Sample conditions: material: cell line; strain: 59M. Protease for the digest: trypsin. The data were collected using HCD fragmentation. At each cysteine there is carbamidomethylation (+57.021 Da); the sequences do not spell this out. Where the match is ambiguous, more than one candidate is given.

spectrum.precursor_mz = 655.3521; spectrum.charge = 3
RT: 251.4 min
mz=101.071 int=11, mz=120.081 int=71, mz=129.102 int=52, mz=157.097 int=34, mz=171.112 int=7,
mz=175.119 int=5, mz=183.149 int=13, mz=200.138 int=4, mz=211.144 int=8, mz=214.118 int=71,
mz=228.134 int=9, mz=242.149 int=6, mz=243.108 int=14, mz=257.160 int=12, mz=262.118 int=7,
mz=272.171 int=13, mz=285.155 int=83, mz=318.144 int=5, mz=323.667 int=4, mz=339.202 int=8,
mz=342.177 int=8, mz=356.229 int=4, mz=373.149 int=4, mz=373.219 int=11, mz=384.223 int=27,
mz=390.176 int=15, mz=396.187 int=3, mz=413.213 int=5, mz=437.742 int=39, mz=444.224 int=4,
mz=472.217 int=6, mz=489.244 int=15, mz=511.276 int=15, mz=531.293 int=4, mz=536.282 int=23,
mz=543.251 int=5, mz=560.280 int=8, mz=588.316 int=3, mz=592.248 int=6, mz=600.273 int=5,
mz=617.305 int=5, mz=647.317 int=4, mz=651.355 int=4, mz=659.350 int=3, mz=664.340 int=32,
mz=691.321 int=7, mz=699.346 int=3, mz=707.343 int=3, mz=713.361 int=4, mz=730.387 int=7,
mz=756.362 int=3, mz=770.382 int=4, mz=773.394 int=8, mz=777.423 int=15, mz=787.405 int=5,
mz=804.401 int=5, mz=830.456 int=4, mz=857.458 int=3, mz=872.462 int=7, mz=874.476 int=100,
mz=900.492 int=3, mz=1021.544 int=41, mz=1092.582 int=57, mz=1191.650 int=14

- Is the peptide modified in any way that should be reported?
  Yes - carbamylation on the N-terminus.

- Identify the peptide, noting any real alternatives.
  [Carbamyl]-LGAVFNQVAFPLQYTPR
Assignment confidence: 99%
Alternatives: nothing close

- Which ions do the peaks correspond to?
    101.071 immonium Q
  120.081 immonium F
  129.102 a1+
  157.097 b1+
  171.112 int(AV)
  175.119 y1+
  183.149 int(PL-CO)
  200.138 int(QV-CO)
  211.144 int(PL)
  214.118 b2+
  228.134 int(QV)
  242.149 int(LQ)
  243.108 int(NQ)
  257.160 a3+
  262.118 int(FN)
  272.171 y2+
  285.155 b3+
  323.667 y5-H2O++
  339.202 int(PLQ)
  342.177 int(NQV)
  356.229 a4+
  373.219 y3+
  384.223 b4+
  390.176 int(FNQ)
  413.213 int(NQVA)
  437.742 y7++
  489.244 int(VFNQ)
  511.276 y8++
  531.293 b5+
  536.282 y4+
  647.317 y5-NH3+
  651.355 y11-H2O++
  664.340 y5+
  756.362 b7-NH3+
  773.394 b7+
  777.423 y6+
  857.458 y7-NH3+
  872.462 b8+
  874.476 y7+
  1021.544 y8+
  1092.582 y9+
  1191.650 y10+

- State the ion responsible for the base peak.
  Assignment for m/z 874.476: y7+, i.e. the last 7 residues (PLQYTPR), charge 1+.

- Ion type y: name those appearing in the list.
  y1, y2, y3, y4, y5, y6, y7, y8, y9 and y10.

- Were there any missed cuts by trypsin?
  None.

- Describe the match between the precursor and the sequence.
  Referenced to the computed m/z of 655.3511, the error is +1.5 ppm.